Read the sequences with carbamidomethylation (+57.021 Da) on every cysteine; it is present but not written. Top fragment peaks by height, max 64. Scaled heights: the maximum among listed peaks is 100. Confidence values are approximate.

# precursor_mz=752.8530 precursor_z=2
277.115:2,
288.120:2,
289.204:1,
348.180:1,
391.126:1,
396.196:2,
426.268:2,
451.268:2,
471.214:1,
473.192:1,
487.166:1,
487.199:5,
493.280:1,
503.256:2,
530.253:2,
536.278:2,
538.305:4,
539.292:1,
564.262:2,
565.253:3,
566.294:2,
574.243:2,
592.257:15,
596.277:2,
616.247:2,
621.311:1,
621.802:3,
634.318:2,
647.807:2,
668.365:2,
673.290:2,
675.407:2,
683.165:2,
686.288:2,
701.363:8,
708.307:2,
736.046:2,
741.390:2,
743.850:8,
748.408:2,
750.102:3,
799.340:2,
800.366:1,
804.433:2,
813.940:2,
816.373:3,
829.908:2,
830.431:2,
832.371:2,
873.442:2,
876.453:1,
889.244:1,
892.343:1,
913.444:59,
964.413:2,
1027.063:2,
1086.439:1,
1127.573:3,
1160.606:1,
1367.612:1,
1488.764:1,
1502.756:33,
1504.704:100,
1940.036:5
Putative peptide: FDDK(+86.04)PDYSYLR
Assignment confidence: 90%
Other candidates: nothing close
Modified residues: hydroxyisobutyrylation on K4
Monoisotopic mass: 1503.6882 Da
Backbone bonds with an ion: 7 of 10
Measured neutral mass: 1503.691 Da
Assigned peaks:
y3 451.27
y4 538.31
b4-H2O 574.24
b4 592.26
y9++ 621.80
y5 701.36
prec-H2O++ 743.85
y6 816.37
y7 913.44
y8 1127.57
prec 1504.70

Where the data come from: Sample source (organism): Mus musculus. Sample details: material: kidney. enzyme=trypsin. MS instrument: timsTOF Pro. The peak lists were processed by MaxQuant, which moves fragments of known charge to their 1+ m/z.